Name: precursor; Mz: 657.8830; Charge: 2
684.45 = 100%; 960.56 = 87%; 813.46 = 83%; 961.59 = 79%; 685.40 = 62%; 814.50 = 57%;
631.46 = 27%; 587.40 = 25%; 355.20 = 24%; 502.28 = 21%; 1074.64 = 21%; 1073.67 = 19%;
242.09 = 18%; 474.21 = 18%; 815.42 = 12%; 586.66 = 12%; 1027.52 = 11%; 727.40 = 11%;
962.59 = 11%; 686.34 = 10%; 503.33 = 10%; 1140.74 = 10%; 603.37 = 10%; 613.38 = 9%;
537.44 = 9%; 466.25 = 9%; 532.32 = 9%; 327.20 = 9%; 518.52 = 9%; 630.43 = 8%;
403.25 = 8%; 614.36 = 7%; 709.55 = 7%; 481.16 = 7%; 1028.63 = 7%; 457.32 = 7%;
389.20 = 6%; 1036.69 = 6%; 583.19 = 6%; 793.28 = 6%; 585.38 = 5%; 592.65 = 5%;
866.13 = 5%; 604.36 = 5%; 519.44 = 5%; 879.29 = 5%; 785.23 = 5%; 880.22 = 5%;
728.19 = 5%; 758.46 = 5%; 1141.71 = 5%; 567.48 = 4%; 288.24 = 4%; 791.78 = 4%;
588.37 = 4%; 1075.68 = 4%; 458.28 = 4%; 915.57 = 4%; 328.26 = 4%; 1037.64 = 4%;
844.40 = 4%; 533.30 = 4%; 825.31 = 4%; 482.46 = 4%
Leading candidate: AAVLFEPWIIR
P(correct): 99%
Alternative assignments: none close
Molecular formula: C65H99N15O14
Calculated mass: 1313.7496 Da
Mass error: +1.4 ppm
Share of listed intensity explained: 55%
Bond coverage: 7 of 10
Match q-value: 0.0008
From protein: DNA-directed RNA polymerase subunit beta' (rpoC, Q5ZZS2)
Organism: Mesomycoplasma hyopneumoniae
Precursor neutral mass: 1313.751 Da
Cleavage: one end was not made by the enzyme
Fragment assignments: y2 at 288.24, y4 at 587.40, y5 at 684.45, y6 at 813.46, y7 at 960.56, y8 at 1073.67, y8(2+) at 537.44, b3 at 242.09, b4 at 355.20, b5 at 502.28, b6 at 631.46, b9 at 1027.52, b10 at 1140.74, b6-18 at 613.38, a4 at 327.20, a6 at 603.37, y4+i at 588.37, y6+i at 814.50, b9+i at 1028.63, b10+i at 1141.71

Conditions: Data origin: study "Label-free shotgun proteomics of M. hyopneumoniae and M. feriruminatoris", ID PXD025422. Species listed for the study: Mesomycoplasma hyopneumoniae 232 and Mycoplasma feriruminatoris. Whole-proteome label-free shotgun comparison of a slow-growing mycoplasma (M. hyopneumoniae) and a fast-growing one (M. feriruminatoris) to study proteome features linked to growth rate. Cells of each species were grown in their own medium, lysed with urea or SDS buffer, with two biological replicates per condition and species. Digestion was done with trypsin. Fragment spectra were generated by CID and measured on LTQ Orbitrap Velos. Fragment m/z values are accurate only to about 0.5.